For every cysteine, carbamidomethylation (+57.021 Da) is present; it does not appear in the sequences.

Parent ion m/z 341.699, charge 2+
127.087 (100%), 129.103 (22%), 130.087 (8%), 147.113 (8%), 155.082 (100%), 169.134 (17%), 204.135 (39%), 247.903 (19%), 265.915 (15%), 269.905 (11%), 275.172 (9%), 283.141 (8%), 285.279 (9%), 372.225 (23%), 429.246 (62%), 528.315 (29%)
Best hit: GPLGPGGK [90%]
Modified residues: none
Monoisotopic mass: 681.3810 Da
Intensity explained: 64%
Bond coverage: 3 of 7
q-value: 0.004
Neutral mass: 681.383 Da
Matched peaks: a2 (127.09); y1-H2O (129.10); y1-NH3 (130.09); y1 (147.11); b2 (155.08); y2 (204.14); y6 (528.32)

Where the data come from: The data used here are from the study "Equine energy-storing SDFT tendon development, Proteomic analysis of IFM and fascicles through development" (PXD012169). The sample material stems from Equus caballus. Experimental condition: material: superficial digital flexor tendon interfascicular matrix; time: foetus (6-9 months gestation). Digestion was done with trypsin. Tandem mass spectra were obtained on Q Exactive.